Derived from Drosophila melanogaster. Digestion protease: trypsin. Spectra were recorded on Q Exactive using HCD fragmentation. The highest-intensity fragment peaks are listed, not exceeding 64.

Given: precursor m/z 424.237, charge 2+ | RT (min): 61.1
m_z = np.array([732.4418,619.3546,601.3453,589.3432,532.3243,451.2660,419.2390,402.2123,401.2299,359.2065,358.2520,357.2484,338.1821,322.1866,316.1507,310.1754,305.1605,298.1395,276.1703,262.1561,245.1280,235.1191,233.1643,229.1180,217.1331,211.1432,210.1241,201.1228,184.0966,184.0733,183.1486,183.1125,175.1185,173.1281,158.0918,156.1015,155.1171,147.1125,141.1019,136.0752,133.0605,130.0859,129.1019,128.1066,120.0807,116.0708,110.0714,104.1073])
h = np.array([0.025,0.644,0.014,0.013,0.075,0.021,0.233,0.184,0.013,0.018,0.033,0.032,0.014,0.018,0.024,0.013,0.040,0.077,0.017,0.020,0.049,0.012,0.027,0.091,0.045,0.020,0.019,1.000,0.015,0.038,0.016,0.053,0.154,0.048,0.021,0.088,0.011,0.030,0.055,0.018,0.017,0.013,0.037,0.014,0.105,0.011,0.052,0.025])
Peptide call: DISLPFR
Certainty: high
Mods: none | Bonds covered: 6 of 6 | Protein match: Adaptor protein complex 2, mu subunit, isoform A (AP-2mu, O62530) | Protein positions: 284-290 | Taxon: Drosophila melanogaster | Measured neutral mass: 846.459 Da
Peak identities: y_1 at 175.12, y_2 at 322.19, y_3 at 419.24, y_4 at 532.32, y_5 at 619.35, y_6 at 732.44, b_2 at 229.12, b_3 at 316.15, y_1-NH3 at 158.09, y_2-NH3 at 305.16, y_3-H2O at 401.23, y_3-NH3 at 402.21, y_5-H2O at 601.35, b_3-H2O at 298.14, a_2 at 201.12, internal-LP-CO at 183.15, internal-LP at 211.14, internal-PF-CO at 217.13, internal-PF at 245.13, Imm-F at 120.08